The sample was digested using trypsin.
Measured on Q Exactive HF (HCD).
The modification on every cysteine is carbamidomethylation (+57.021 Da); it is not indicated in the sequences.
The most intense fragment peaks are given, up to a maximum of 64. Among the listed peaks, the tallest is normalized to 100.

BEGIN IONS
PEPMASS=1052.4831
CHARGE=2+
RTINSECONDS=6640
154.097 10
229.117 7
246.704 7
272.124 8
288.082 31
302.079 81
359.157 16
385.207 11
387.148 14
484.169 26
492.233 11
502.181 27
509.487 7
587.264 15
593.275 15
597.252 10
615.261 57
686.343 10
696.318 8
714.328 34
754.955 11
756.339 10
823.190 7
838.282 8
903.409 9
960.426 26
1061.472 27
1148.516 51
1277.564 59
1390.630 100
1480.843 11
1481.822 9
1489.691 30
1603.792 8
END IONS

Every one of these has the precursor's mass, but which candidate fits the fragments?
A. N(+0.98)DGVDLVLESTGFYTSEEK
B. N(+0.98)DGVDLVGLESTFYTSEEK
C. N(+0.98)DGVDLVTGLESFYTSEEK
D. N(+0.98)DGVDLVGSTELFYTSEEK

Choice A (N(+0.98)DGVDLVLESTGFYTSEEK). Ion matches (b and y): 15 for A, 11 for B, 11 for C and 11 for D.

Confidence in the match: 99%
What each peak is:
492.233  y4+
593.275  y5+
756.339  y6+
903.409  y7+
960.426  y8+
1061.472  y9+
1148.516  y10+
1277.564  y11+
1390.630  y12+
1489.691  y13+
288.082  b3+
387.148  b4+
502.181  b5+
615.261  b6+
714.328  b7+
484.169  b5-H2O+
597.252  b6-H2O+
696.318  b7-H2O+
359.157  a4+
587.264  a6+
229.117  int(DL)
272.124  int(DGV)
385.207  int(GVDL)